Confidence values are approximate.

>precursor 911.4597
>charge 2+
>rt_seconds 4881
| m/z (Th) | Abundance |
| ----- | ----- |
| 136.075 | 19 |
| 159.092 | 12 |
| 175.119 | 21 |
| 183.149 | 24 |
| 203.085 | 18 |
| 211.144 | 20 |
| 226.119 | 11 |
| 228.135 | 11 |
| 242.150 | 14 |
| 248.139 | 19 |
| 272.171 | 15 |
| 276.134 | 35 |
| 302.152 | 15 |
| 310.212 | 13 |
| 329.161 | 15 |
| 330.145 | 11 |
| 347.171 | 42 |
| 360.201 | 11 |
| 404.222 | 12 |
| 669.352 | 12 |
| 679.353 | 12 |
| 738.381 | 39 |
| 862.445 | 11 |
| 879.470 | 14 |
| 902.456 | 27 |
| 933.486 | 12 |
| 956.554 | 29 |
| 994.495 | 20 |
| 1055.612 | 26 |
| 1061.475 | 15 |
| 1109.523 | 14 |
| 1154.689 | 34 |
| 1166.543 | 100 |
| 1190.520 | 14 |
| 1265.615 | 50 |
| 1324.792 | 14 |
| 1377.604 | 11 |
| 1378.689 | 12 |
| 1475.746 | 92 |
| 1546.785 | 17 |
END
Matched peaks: 1166.543 [y11]; 1475.746 [y14]; 1265.615 [y12]; 347.171 [b3]; 738.381 [y14^2]; 276.134 [b2]; 902.456 [precursor-H2O^2]; 183.149 [int. PL-CO]; 175.119 [y1]; 994.495 [y9]; 211.144 [int. PL]; 248.139 [a2]; 1546.785 [y15]; 329.161 [b3-H2O]; 1109.523 [y10]; 879.470 [y8]; 310.212 [int. PLV]; 1378.689 [y13]; 679.353 [y6]; 404.222 [y4]; 862.445 [y8-NH3]; 330.145 [b3-NH3]
Interpretation: QFAPLVGDDSLFQASAR
P(correct): 99%
Mods: none
Formula: C81H124N22O26
Calculated mass: 1820.9057 Da
Share of listed intensity explained: 68%
Backbone bonds with an ion: 11 of 16
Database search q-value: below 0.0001
Protein: mannose-1-phosphate guanylyltransferase (Pden_4038, A1B9B0)
Organism: Paracoccus denitrificans

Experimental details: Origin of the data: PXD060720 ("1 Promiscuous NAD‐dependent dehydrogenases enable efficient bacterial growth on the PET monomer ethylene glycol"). Source species: Paracoccus denitrificans SD1. Cell pellets lysed in detergent with heat and sonication, reduced (TCEP), alkylated (iodoacetamide), SP3 cleanup and tryptic digest, C18 desalting; nanoLC C18 reversed-phase, Orbitrap, data-independent acquisition. Recorded for this sample: material: cells. Enzymatic digestion was performed using trypsin. MS/MS on Orbitrap Exploris 480, fragmentation by HCD.